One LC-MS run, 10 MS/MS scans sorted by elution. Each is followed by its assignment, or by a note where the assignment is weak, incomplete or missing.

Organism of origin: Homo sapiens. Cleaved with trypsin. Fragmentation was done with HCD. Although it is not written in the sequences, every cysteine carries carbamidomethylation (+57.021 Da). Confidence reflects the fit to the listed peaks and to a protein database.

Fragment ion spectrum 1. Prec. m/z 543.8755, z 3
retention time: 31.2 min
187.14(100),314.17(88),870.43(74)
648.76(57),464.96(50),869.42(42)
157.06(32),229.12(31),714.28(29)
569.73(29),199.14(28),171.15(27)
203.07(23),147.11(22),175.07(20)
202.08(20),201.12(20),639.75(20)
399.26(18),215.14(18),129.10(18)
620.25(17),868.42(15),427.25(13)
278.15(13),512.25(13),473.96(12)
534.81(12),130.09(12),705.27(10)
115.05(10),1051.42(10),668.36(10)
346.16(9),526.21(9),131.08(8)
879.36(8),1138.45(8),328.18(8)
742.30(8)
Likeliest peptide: SN[+0.9840]MGTSGDHDDSFMK (confidence 99%)
Chemical formula: C64H96N18O28S2
Assignments:
129.10	y1-H2O
130.09	y1-NH3
147.11	y1
175.07	a2
203.07	b2
278.15	y2
512.25	y4
526.21	y9++
569.73	y10++
620.25	y11++
639.75	y12-H2O++
648.76	y12++
705.27	y13-H2O++
714.28	y13++
742.30	y6
879.36	y7
1051.42	y9
1138.45	y10

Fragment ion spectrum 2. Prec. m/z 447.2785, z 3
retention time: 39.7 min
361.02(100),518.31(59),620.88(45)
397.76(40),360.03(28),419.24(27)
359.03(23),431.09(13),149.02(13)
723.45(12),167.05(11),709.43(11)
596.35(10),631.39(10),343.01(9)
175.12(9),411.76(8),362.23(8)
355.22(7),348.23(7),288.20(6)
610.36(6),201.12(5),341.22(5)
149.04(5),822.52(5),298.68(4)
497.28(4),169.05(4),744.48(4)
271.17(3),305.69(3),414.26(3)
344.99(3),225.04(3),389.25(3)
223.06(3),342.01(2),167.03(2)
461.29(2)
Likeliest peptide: VPRKDLIVMLR (confidence 99%)
Chemical formula: C60H110N18O14S
Assignments:
175.12	y1
271.17	y2-NH3
288.20	y2
298.68	b5++
355.22	b6++
411.76	b7++
414.26	y10+++
419.24	y3
461.29	b8++
497.28	internal-PRKD
518.31	y4
596.35	b5
610.36	internal-PRKDL
620.88	y10++
631.39	y5
709.43	b6
723.45	internal-PRKDLI
744.48	y6
822.52	b7

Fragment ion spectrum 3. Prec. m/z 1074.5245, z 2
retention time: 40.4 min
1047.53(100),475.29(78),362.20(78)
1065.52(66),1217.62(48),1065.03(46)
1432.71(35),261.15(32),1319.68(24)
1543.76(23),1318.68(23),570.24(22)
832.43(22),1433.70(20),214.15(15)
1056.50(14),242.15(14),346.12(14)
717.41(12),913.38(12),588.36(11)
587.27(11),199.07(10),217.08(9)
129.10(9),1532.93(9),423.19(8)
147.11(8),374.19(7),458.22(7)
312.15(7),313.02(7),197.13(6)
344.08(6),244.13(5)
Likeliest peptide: QLSEEQNTGISQDEILTNK picked at isotope +1 (confidence 90%)
Chemical formula: C88H147N25O37
Assignments:
129.10	y1-H2O
147.11	y1
199.07	internal-SE-H2O
214.15	a2
217.08	internal-SE
242.15	b2
244.13	y2-NH3
261.15	y2
312.15	b3-NH3
346.12	internal-SEE
362.20	y3
458.22	b4
475.29	y4
570.24	b5-NH3
587.27	b5
588.36	y5
717.41	y6
832.43	y7
913.38	b8-NH3
1047.53	y9
1065.03	precursor-H2O++
1065.52	precursor-NH3++
1217.62	y11
1318.68	y12
1319.68	y12 M+1
1432.71	y13
1543.76	y14-NH3

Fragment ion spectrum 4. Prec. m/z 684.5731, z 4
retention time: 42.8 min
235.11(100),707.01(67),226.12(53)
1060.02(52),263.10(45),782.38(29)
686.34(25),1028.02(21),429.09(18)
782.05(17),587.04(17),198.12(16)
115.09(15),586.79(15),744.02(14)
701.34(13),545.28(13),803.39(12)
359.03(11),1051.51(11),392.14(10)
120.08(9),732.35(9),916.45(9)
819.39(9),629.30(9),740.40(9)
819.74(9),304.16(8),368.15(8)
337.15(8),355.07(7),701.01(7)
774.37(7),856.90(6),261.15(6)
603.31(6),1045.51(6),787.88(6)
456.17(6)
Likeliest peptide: DFEPQPGNM[+15.9949]SHPRPWLGLDHFNK (confidence 90%)
Chemical formula: C123H175N35O35S
Assignments:
120.08	F immonium
198.12	internal-PQ-CO
226.12	internal-PQ
235.11	a2
261.15	y2
263.10	b2
392.14	b3
545.28	y4
586.79	y20++++
587.04	y20++++ M+1
707.01	y18+++
740.40	y12++
782.05	y20+++
782.38	y20+++ M+1
1028.02	y18-CH4SO++
1051.51	y18-NH3++
1060.02	y18++

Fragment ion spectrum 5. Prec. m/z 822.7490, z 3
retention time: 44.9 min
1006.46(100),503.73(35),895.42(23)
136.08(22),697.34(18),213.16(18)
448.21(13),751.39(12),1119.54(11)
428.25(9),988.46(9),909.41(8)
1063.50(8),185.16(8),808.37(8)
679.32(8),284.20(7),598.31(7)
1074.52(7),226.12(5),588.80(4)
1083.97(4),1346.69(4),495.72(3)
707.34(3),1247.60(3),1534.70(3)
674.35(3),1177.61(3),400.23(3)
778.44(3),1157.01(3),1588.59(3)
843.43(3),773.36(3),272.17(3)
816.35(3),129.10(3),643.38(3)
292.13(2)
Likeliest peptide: VLAPASTLQSSYQIPTENSMTAR picked at isotope +1 (confidence 90%)
Chemical formula: C105H173N29O37S
Assignments:
136.08	Y immonium
185.16	a2
213.16	b2
284.20	b3
292.13	internal-YQ
503.73	y9++
598.31	internal-PASTLQ
679.32	y6
808.37	y7
909.41	y8
988.46	y9-H2O
1006.46	y9
1119.54	y10
1247.60	y11
1346.69	b13

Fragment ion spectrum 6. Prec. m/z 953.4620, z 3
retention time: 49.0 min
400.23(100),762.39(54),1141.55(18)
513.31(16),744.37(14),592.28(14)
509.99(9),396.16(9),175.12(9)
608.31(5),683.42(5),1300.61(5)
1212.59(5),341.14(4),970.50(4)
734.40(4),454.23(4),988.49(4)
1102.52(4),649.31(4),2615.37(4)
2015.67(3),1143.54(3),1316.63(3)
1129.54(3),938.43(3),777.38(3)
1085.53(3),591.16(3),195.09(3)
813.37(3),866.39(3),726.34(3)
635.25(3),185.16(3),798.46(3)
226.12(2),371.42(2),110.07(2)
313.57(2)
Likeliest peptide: HGSNPVGLPENLTNGASAGNGDDGLIPQR picked at isotope +1 (confidence 55%); else HGSNPVGLPENLTN[+0.9840]GASAGNGDDGLIPQR (confidence 20%); else HGSNPVGLPENLTNGASAGN[+0.9840]GDDGLIPQR (confidence 10%)
Assignments (top candidate):
110.07	H immonium
175.12	y1
195.09	b2
226.12	internal-PQ
341.14	internal-PEN
396.16	b4
400.23	y3
454.23	internal-LPEN
513.31	y4
592.28	b6
608.31	b12++
649.31	b7
683.42	y6
734.40	a8
744.37	b15++
762.39	b8
813.37	y17-NH3++
970.50	y9
988.49	b10
1102.52	b11
1141.55	y11
1212.59	y12
1316.63	b13

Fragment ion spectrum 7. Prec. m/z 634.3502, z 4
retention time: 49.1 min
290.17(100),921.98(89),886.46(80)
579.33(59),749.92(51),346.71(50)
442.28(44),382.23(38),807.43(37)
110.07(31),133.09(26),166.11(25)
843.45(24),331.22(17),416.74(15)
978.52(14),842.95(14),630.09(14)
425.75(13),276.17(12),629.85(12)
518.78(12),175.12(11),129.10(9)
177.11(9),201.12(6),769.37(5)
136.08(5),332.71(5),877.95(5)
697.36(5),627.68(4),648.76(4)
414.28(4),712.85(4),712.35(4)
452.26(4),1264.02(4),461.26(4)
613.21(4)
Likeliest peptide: RTALHLASAN[+0.9840]GNSEVVQLLLDRR (confidence 90%)
Chemical formula: C107H184N36O35
Assignments:
110.07	H immonium
166.11	y2++
175.12	y1
290.17	b5++
331.22	y2
346.71	b6++
382.23	b7++
414.28	a4
416.74	b8-H2O++
425.75	b8++
442.28	b4
452.26	b9-H2O++
461.26	b9++
518.78	b10++
579.33	b5
629.85	precursor-H2O++++
630.09	precursor-NH3++++
712.35	b14++
712.85	b14++ M+1
749.92	y13++
807.43	y14++
842.95	y15++
843.45	y15++ M+1
877.95	y16-NH3++
886.46	y16++
921.98	y17++
978.52	y18++

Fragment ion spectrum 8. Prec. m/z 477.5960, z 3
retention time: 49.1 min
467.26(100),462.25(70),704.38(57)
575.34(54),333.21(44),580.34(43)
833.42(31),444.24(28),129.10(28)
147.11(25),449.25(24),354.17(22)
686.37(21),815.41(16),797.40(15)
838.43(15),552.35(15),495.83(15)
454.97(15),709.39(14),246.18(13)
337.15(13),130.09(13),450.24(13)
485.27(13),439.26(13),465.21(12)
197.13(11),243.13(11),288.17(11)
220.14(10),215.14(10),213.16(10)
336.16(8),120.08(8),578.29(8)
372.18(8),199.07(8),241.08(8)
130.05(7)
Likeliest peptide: ENKILEEIESVK (confidence 99%)
Chemical formula: C62H107N15O23
Assignments:
129.10	y1-H2O
130.09	y1-NH3
147.11	y1
215.14	internal-LE-CO
243.13	internal-LE
246.18	y2
288.17	y5++
333.21	y3
354.17	b3-H2O
444.24	y4-H2O
462.25	y4
467.26	b4-H2O
485.27	b4
575.34	y5
580.34	b5-H2O
686.37	y6-H2O
704.38	y6
709.39	b6-H2O
815.41	y7-H2O
833.42	y7
838.43	b7-H2O

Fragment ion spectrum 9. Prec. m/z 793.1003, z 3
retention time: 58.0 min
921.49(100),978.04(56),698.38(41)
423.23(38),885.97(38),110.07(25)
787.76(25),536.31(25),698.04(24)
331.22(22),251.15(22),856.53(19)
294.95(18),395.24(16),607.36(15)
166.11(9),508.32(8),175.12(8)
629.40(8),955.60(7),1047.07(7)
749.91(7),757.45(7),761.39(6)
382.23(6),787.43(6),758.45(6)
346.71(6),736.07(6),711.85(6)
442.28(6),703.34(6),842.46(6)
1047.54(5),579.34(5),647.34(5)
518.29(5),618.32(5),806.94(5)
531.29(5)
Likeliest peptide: TALHLASANGNSEVVQLLLDRR (confidence 90%)
Chemical formula: C101H173N33O33
Assignments:
110.07	H immonium
166.11	y2++
175.12	y1
251.15	internal-LH
331.22	y2
395.24	a4
423.23	b4
508.32	a5
536.31	b5
607.36	b6
698.04	y19+++
698.38	y19+++ M+1
749.91	y13++
787.43	precursor-NH3+++
806.94	y14++
842.46	y15++
885.97	y16++
921.49	y17++
978.04	y18++

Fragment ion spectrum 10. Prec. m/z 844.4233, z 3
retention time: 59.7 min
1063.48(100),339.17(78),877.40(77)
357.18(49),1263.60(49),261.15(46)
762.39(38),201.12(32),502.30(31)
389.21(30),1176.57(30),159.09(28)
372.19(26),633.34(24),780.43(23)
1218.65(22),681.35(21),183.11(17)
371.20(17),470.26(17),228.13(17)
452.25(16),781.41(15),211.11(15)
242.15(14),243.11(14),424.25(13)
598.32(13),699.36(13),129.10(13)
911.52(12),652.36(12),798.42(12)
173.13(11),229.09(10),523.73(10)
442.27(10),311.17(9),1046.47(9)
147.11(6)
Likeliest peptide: EVQLQTVINNQSLWDEMLQNK picked at isotope +1 (confidence 90%)
Chemical formula: C109H176N30O37S
Assignments:
129.10	y1-H2O
147.11	y1
159.09	W immonium
201.12	a2
211.11	b2-H2O
228.13	internal-VQ
229.09	internal-NN
242.15	internal-QL
243.11	internal-NQ
261.15	y2
339.17	b3-H2O
357.18	b3
371.20	y3-H2O
372.19	y3-NH3
389.21	y3
442.27	a4
452.25	b4-H2O
470.26	b4
502.30	y4
523.73	y8-NH3++
598.32	b5
633.34	y5
681.35	b6-H2O
699.36	b6
762.39	y6
780.43	b7-H2O
781.41	b7-NH3
798.42	b7
877.40	y7
911.52	b8
1046.47	y8-NH3
1063.48	y8
1176.57	y9
1263.60	y10